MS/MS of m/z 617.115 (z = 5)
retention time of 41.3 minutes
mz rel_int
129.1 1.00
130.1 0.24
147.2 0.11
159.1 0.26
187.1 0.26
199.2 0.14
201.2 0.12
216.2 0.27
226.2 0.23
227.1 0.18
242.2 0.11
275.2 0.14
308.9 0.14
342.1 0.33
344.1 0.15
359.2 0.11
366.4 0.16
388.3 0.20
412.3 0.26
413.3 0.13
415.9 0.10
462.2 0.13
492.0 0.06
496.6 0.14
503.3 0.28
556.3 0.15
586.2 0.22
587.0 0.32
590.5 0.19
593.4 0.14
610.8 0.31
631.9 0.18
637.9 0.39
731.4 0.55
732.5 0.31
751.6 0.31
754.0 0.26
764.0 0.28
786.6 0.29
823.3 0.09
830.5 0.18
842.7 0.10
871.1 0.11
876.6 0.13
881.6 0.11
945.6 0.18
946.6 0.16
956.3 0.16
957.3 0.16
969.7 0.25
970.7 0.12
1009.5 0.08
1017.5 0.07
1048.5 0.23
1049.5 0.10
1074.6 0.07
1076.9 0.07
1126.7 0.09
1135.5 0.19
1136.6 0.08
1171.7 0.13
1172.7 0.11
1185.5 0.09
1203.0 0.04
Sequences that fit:
- VSKPKWPPEDDVCKTEAPEDVDLDLKK (confident)
Mods: none; Theoretical neutral mass: 3080.5376 Da; Share of listed intensity explained: 47%; Cleavages seen: 14 of 26; Protein match: LIM domain and actin-binding protein 1 (Lima1, Q9ERG0); Taxon: Mus musculus; Neutral mass: 3080.539 Da; Order taken from the database: V1-S2, K3-P4, K5-P7, P8-K14, T15-A17
Ions assigned: y1-H2O 129.1; y1 147.2; imm W 159.1; b2 187.1; y2 275.2; y5^2+ 308.9; y6^2+ 366.4; y3 388.3; b4 412.3; y7^2+ 415.9; y13^3+ 492.0; y4 503.3; b17^3+ 637.9; y6 731.4; y6 isotope 732.5; b20^3+ 751.6; y20^3+ 754.0; y7 830.5; y8 945.6; b17^2+ 956.3; y9 1074.6; b20^2+ 1126.7; y10 1171.7; y10 isotope 1172.7

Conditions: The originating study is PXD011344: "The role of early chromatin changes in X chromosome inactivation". The sample comes from Mus musculus. Enzymatic digestion was performed using trypsin. Spectra were recorded on Orbitrap Fusion using HCD fragmentation. Low-resolution MS/MS; allow 0.5 m/z on fragment masses.